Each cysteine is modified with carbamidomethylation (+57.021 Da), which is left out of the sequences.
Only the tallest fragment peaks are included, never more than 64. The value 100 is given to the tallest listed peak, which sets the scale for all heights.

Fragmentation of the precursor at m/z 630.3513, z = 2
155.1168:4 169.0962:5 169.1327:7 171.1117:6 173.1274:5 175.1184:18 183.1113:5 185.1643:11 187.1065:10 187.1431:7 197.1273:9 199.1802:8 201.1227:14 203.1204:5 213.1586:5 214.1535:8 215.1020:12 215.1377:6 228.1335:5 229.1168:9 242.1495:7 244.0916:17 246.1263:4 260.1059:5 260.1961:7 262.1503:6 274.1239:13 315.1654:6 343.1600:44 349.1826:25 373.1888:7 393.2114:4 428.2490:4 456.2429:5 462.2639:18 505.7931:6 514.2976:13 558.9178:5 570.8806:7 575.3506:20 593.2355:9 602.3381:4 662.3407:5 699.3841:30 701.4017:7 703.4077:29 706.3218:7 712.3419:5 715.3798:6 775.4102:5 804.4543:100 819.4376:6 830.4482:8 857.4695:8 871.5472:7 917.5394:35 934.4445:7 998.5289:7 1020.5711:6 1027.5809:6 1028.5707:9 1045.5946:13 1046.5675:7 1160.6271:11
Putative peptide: VDQITQLLSSR (confident)
Mods: none; Calculated monoisotopic mass: 1258.6881 Da; Explained intensity: 64%; Bond coverage: 10 of 10; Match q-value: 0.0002
Identified fragments: 173.1274 [LS-28 internal], 175.1184 [y1], 183.1113 [LS-18 internal], 187.1065 [a2], 187.1431 [IT-28 internal], 197.1273 [IT-18 internal], 201.1227 [LS internal], 214.1535 [QI-28 internal], 215.1020 [b2], 215.1377 [IT internal], 242.1495 [QI internal], 244.0916 [DQ internal], 262.1503 [y2], 315.1654 [a3], 343.1600 [b3], 349.1826 [y3], 428.2490 [a4], 456.2429 [b4], 462.2639 [y4], 514.2976 [y9-18^2+], 575.3506 [y5], 703.4077 [y6], 804.4543 [y7], 917.5394 [y8], 1027.5809 [y9-18], 1028.5707 [y9-17], 1045.5946 [y9], 1160.6271 [y10]

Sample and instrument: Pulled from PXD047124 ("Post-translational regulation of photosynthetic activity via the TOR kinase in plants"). The sample derives from Nicotiana benthamiana. Agroinfiltrated leaves; biotin-labelled proteins enriched on streptavidin beads, or GFP-fusions immunoprecipitated with anti-GFP nanobody beads; on-bead or S-trap trypsin digestion; C18 nanoLC, Q Exactive Plus positive mode, top-10 DDA. The sample: material: leaf; treatment: AZD-8055 (TOR inhibitor); dose: 10 µM. Proteolysis: trypsin. Fragmentation method: HCD.